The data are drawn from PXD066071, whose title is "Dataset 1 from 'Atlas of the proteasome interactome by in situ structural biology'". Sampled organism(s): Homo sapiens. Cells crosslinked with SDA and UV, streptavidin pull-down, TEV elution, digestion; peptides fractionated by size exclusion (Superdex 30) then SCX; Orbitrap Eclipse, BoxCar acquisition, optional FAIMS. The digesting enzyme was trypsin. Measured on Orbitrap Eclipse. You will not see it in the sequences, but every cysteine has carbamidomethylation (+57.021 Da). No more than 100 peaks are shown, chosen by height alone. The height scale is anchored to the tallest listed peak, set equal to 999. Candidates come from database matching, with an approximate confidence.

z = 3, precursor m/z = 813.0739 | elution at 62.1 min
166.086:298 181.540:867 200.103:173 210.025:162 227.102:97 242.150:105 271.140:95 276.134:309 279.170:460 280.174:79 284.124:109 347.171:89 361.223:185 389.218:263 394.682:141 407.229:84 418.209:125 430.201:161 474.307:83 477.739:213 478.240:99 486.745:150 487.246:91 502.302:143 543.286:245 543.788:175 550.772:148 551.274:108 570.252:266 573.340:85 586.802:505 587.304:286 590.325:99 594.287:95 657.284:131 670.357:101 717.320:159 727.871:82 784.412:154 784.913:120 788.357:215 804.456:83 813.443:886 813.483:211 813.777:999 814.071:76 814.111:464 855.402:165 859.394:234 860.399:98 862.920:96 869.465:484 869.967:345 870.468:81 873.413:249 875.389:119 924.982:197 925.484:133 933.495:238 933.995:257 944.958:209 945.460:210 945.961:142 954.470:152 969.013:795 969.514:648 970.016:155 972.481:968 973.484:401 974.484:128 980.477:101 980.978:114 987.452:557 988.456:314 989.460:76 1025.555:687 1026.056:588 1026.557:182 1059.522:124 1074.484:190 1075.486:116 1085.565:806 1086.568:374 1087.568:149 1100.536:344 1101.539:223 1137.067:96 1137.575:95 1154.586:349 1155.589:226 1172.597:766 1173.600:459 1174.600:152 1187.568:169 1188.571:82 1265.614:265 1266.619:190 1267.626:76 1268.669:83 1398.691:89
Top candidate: LPSGLGCSTVLSPEGSAQFAAQIF
ID confidence: 90%
Mods: only the fixed ones | Chemical formula: C108H169N27O35S | Theoretical neutral mass: 2436.1995 Da | Precursor error: +0.1 ppm | Backbone bonds with an ion: 8 of 23 | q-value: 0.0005 | Protein's organism: Homo sapiens | Peptide ends: one end was not made by the enzyme | Order taken from the database: L1-T9, P13-E14, G15-A21
Assigned peaks: 166.09: y1; 271.14: internal AAQ; 279.17: y2; 280.17: y2 iso1; 284.12: internal PEG; 347.17: internal AQF; 389.22: y3-H2O; 407.23: y3; 418.21: internal AQFA; 570.25: internal PEGSAQ; 855.40: b9-H2O; 873.41: b9; 954.47: b10-H2O; 972.48: b10; 973.48: b10 iso1; 974.48: b10 iso2; 1085.57: b11; 1086.57: b11 iso1; 1087.57: b11 iso2; 1154.59: b12-H2O; 1155.59: b12-H2O iso1; 1172.60: b12; 1173.60: b12 iso1; 1174.60: b12 iso2; 1265.61: y12; 1266.62: y12 iso1; 1267.63: y12 iso2; 1398.69: b14